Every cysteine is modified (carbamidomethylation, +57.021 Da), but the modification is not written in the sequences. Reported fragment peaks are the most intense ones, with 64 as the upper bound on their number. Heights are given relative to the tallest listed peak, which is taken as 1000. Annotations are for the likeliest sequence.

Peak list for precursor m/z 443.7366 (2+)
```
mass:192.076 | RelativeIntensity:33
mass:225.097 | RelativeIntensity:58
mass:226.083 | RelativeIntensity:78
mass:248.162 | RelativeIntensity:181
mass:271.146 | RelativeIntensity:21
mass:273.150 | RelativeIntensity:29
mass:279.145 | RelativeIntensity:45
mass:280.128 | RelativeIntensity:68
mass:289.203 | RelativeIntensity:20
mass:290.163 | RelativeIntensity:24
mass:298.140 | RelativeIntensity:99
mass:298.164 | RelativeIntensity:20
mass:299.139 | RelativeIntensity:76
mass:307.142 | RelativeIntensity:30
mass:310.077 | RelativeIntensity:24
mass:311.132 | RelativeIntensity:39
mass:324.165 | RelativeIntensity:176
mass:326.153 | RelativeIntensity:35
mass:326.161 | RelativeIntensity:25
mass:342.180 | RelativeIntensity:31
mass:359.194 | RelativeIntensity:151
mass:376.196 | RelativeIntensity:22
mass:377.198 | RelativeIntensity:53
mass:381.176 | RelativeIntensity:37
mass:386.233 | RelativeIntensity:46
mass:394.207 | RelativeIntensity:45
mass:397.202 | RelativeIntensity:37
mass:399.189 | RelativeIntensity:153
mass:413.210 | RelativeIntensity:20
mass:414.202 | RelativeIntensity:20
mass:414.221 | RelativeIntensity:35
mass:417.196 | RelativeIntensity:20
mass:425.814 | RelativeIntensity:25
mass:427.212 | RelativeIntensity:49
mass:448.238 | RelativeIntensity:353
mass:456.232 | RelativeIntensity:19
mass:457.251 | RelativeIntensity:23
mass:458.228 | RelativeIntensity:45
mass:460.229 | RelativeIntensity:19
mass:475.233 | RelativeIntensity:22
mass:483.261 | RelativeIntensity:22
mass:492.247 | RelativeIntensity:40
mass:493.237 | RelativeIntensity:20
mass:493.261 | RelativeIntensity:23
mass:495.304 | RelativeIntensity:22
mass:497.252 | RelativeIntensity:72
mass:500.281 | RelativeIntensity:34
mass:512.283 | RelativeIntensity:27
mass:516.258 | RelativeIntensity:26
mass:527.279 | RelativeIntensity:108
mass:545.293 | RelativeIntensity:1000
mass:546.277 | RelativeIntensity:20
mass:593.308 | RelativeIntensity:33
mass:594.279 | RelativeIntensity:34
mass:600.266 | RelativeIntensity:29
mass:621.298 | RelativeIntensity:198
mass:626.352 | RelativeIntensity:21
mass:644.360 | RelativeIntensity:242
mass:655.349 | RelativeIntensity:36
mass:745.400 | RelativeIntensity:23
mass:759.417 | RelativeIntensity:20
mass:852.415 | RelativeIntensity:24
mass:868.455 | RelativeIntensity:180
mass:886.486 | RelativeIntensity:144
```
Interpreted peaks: y2 at 248.162 | y3 at 377.198 | y4 at 448.238 | y5 at 545.293 | y5++ at 273.150 | y6 at 644.360 | b3 at 342.180 | y3-H2O at 359.194 | y5-H2O at 527.279 | y6-H2O at 626.352 | b2-H2O at 225.097 | b2-NH3 at 226.083 | b3-H2O at 324.165 | b5-H2O at 492.247 | b5-NH3 at 493.237 | b6-H2O at 621.298 | internal-PAE-H2O at 280.128 | internal-PAE at 298.140 | internal-PAET at 399.189
Peptide: QNVPAETK
Reliability: near certain, 99%
Modifications: none; Matched intensity: 65%; Bonds covered: 5 of 7; From protein: Alanine--tRNA ligase (alaS, Q9A5C1); Protein positions: 621-628; Taxon: Caulobacter vibrioides; Neutral mass: 885.459 Da

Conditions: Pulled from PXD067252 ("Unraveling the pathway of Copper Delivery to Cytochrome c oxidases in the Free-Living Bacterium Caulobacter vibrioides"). The sample material stems from Caulobacter vibrioides NA1000. Recorded for this sample: strain: NA1000; material: whole cells. Proteolysis was carried out with trypsin. The instrument in this experiment was timsTOF Pro.